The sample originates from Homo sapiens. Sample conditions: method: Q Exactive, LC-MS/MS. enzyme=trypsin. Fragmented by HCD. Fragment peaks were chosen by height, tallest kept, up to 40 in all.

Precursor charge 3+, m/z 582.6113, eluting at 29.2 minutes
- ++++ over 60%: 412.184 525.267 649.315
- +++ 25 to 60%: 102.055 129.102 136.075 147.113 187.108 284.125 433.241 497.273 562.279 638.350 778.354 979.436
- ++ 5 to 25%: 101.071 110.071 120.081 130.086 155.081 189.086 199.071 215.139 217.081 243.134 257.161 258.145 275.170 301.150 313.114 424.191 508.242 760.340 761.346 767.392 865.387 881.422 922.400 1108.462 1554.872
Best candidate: PGEQILEGGSESESAQK
Match confidence: 0.99
Molecular formula: C71H116N20O31
Precursor mass error: +0.3 ppm
From protein: Transport and Golgi organization protein 1 homolog (MIA3, Q5JRA6)
Position in protein: 545-561
Species: Homo sapiens
Neutral mass: 1744.812 Da
Peaks accounted for: {"147.113": "y1", "275.170": "y2", "433.241": "y4", "562.279": "y5", "649.315": "y6", "778.354": "y7", "865.387": "y8", "922.400": "y9", "979.436": "y10", "1108.462": "y11", "155.081": "b2", "284.125": "b3", "412.184": "b4", "525.267": "b5", "638.350": "b6", "767.392": "b7", "881.422": "b9", "129.102": "y1-H2O", "130.086": "y1-NH3", "257.161": "y2-H2O", "258.145": "y2-NH3", "760.340": "y7-H2O", "761.346": "y7-NH3", "424.191": "y8-H2O++", "508.242": "b5-NH3", "497.273": "a5", "189.086": "int. SE-CO", "199.071": "int. SE-H2O", "215.139": "int. LE-CO", "217.081": "int. SE", "243.134": "int. LE", "101.071": "Imm-Q", "102.055": "Imm-E"}